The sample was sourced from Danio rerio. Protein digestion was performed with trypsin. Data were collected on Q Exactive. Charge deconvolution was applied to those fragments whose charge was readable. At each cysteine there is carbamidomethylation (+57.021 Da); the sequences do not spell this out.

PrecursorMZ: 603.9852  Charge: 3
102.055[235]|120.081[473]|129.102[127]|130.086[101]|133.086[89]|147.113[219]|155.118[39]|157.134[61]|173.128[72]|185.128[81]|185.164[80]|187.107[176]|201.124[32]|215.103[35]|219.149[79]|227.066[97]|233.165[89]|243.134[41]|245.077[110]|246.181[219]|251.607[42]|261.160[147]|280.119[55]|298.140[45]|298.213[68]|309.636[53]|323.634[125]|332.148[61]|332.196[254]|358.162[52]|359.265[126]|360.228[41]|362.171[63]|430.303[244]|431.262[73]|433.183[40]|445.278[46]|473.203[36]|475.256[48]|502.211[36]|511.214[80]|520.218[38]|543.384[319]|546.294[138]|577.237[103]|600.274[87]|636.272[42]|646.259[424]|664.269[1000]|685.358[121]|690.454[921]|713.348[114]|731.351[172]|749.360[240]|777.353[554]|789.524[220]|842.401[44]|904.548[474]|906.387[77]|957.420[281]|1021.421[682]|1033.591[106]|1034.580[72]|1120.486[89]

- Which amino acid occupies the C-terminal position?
  Lysine (K).

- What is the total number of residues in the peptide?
  16 residues in total.

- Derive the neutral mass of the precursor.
  With 1.00728 as the proton mass, (m/z − 1.00728) × 3 = 1808.934 Da.

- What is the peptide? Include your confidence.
  REM(ox)SGSLEDVFLAIVK (confidence 0.99)

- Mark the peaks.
  147.11 y1+ | 246.18 y2+ | 359.27 y3+ | 430.30 y4+ | 543.38 y5+ | 690.45 y6+ | 789.52 y7+ | 904.55 y8+ | 1033.59 y9+ | 433.18 b3+ | 520.22 b4+ | 577.24 b5+ | 664.27 b6+ | 777.35 b7+ | 906.39 b8+ | 1021.42 b9+ | 511.21 b9++ | 1120.49 b10+ | 129.10 y1-H2O+ | 130.09 y1-NH3+ | 502.21 b4-H2O+ | 251.61 b4-H2O++ | 280.12 b5-H2O++ | 600.27 b6-CH4SO+ | 646.26 b6-H2O+ | 323.63 b6-H2O++ | 842.40 b8-CH4SO+ | 957.42 b9-CH4SO+ | 636.27 a6+ | 749.36 a7+ | 157.13 LA-CO internal | 173.13 SL-CO internal | 185.13 LA internal | 187.11 DV-CO internal | 201.12 SL internal | 215.10 DV internal | 227.07 ED-H2O internal | 233.17 FL-CO internal | 243.13 LE internal | 245.08 ED internal | 261.16 FL internal | 298.21 LAI internal | 332.20 FLA internal | 358.16 LED internal | 360.23 VFL internal | 362.17 DVF internal | 431.26 VFLA internal | 445.28 FLAI internal | 475.26 DVFL internal | 102.06 immonium E | 120.08 immonium F